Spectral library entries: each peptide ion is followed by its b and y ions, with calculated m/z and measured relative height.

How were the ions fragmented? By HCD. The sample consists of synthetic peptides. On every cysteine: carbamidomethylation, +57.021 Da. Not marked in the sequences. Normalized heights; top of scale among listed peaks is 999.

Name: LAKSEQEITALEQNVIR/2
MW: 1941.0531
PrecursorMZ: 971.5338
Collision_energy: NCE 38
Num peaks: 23
175.119 380 y1
185.128 94 b2
288.203 112 y2
313.223 79 b3
387.271 38 y3
400.255 188 b4
501.314 118 y4
529.298 84 b5
629.373 320 y5
657.351 44 b12++
657.357 44 b6
758.416 312 y6
786.399 83 b7
871.500 325 y7
879.473 44 y15++
942.537 457 y8
1000.531 78 b9
1043.584 999 y9
1156.668 555 y10
1285.711 498 y11
1413.770 307 y12
1542.812 160 y13
1629.844 266 y14

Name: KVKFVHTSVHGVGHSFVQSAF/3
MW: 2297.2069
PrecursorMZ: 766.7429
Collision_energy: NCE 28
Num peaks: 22
166.086 791 y1
228.171 164 b2
237.123 348 y2
324.155 115 y3
356.266 65 b3
420.758 66 b7++
452.214 211 y4
513.808 73 b9++
582.338 272 b10++
602.402 127 b5
610.849 104 b11++
739.461 90 b6
800.939 273 b15++
874.473 555 b16++
924.007 999 b17++
971.982 138 y18++
988.037 530 b18++
1026.609 144 b9
1031.553 222 b19++
1036.029 115 y19++
1067.071 150 b20++
1135.553 104 y11

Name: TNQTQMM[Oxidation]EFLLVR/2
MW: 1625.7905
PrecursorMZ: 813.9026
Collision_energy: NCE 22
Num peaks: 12
175.119 456 y1
216.098 137 b2
274.187 395 y2
344.156 384 b3
387.271 491 y3
445.204 148 b4
647.424 214 y5
706.357 999 y11++
763.379 194 y12++
1054.542 490 y8
1182.601 312 y9
1283.649 636 y10

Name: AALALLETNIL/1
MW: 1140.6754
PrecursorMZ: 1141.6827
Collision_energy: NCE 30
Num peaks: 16
132.102 2 y1
143.081 9 b2
245.186 17 y2
256.166 428 b3
327.203 897 b4
359.229 8 y3
440.287 999 b5
460.277 12 y4
553.371 343 b6
589.319 6 y5
682.413 162 b7
702.403 10 y6
783.461 66 b8
815.487 3 y7
897.504 53 b9
1010.588 87 b10

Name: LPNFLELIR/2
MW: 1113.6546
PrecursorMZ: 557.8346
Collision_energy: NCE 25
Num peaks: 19
175.119 30 y1
211.144 68 b2
288.203 16 y2
322.211 1 y5++
325.187 27 b3
395.745 4 y6++
401.287 30 y3
452.766 26 y7++
472.255 46 b4
501.293 999 y8++
530.330 80 y4
585.340 18 b5
643.414 121 y5
714.382 12 b6
790.482 72 y6
827.466 10 b7
904.525 150 y7
940.550 6 b8
1001.578 44 y8

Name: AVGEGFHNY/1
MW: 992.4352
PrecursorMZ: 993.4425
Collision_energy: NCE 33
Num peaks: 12
171.113 29 b2
296.124 137 y2
414.198 41 b5
433.183 999 y3
561.267 62 b6
580.251 87 y4
637.273 192 y5
698.326 571 b7
766.315 47 y6
812.369 316 b8
823.337 284 y7
922.405 44 y8

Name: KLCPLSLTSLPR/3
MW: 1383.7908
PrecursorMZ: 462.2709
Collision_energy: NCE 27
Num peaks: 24
175.119 44 y1
193.132 6 y3++
236.648 19 y4++
242.186 20 b2
272.172 250 y2
287.171 88 y5++
306.681 17 b5++
343.713 14 y6++
350.197 95 b6++
385.256 214 y3
402.217 202 b3
406.739 5 b7++
457.262 75 b8++
472.288 820 y4
499.270 163 b4
572.313 5 y10++
573.336 999 y5
612.354 147 b5
686.420 138 y6
699.386 456 b6
773.452 170 y7
812.470 227 b7
913.518 7 b8
1000.550 13 b9

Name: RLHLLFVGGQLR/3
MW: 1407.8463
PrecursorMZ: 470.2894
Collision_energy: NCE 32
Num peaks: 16
175.119 199 y1
204.129 101 b3++
260.671 263 b4++
270.192 25 b2
288.203 50 y2
317.213 220 b5++
390.748 61 b6++
407.251 555 b3
473.283 131 y4
520.335 528 b4
530.305 999 y5
629.373 508 y6
633.419 377 b5
776.441 500 y7
780.488 182 b6
889.525 68 y8

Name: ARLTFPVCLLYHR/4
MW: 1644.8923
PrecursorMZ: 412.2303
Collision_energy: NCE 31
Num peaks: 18
156.593 27 y2++
175.119 393 y1
228.146 152 b2
238.124 40 y3++
312.178 265 y2
341.230 104 b3
353.192 234 y8+++
431.224 295 y6++
442.277 999 b4
475.241 635 y3
480.758 138 y7++
529.284 374 y8++
529.794 248 b9++
588.325 694 y4
589.346 715 b5
701.409 397 y5
861.440 828 y6
960.508 206 y7

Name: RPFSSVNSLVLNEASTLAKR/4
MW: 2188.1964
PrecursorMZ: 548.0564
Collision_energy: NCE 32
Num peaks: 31
175.119 171 y1
254.161 26 b2
303.214 47 y2
373.730 53 y7++
374.251 90 y3
394.706 90 b7++
401.230 79 b3
438.222 260 b8++
487.335 35 y4
488.262 45 b4
494.764 42 b9++
495.272 497 y9++
544.298 126 b10++
551.814 999 y10++
575.294 434 b5
588.383 88 y5
601.349 946 y11++
657.891 232 y12++
674.362 484 b6
675.415 227 y6
701.407 264 y13++
746.452 255 y7
758.428 140 y14++
788.405 198 b7
851.478 53 y16++
875.437 332 b8
988.521 105 b9
989.537 281 y9
1087.589 38 b10
1102.621 112 y10
1201.690 38 y11

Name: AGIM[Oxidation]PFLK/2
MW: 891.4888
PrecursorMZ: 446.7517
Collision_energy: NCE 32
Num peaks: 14
129.066 109 b2
147.113 208 y1
242.150 300 b3
260.197 280 y2
326.180 82 y5++
382.722 59 y6++
389.185 85 b4
407.265 126 y3
411.233 6 y7++
504.318 999 y4
651.353 616 y5
746.391 6 b7
764.438 68 y6
821.459 162 y7

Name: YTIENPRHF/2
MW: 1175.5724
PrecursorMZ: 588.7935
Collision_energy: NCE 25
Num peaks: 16
166.086 134 y1
265.118 541 b2
303.145 115 y2
378.202 35 b3
400.196 60 y6++
456.738 829 y7++
506.254 437 b8++
507.262 696 y8++
556.299 828 y4
621.288 121 b5
670.342 656 y5
799.385 972 y6
874.442 133 b7
912.469 999 y7
1011.501 74 b8
1013.516 251 y8

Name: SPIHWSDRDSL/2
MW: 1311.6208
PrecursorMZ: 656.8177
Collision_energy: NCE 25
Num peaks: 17
110.071 154 imm H
132.102 76 y1
185.092 177 b2
219.134 64 y2
298.176 120 b3
435.235 438 b4
490.241 154 b8++
508.233 999 y8++
547.754 87 b9++
564.775 282 y9++
591.270 238 b10++
613.302 260 y10++
621.314 201 b5
692.321 487 y6
878.400 965 y7
1015.459 610 y8
1128.543 133 y9